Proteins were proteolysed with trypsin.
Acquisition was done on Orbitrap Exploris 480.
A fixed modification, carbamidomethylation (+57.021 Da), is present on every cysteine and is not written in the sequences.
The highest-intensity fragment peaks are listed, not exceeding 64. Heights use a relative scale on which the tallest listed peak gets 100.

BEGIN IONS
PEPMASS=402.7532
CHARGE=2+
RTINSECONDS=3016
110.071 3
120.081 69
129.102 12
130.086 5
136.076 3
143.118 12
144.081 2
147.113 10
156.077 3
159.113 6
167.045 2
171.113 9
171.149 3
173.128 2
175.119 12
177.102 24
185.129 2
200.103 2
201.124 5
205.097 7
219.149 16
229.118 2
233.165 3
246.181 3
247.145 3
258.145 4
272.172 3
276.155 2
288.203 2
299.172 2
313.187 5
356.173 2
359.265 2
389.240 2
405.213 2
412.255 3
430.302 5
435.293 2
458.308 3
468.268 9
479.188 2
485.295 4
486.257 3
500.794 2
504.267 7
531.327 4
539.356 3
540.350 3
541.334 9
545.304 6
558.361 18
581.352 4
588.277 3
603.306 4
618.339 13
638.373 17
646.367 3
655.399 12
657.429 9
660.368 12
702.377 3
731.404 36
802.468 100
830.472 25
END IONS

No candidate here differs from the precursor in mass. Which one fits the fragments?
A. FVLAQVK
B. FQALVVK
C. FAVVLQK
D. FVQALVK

D, that is, FVQALVK. Count the b and y ions that match: 5 for A, 3 for B, 2 for C and 7 for D.

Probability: 99%
Fragment ions: 147.113: y1 | 246.181: y2 | 359.265: y3 | 430.302: y4 | 558.361: y5 | 657.429: y6 | 247.145: b2 | 129.102: y1-H2O | 130.086: y1-NH3 | 541.334: y5-NH3 | 219.149: a2 | 299.172: internal VQA | 313.187: internal QAL | 412.255: internal VQAL | 120.081: immonium F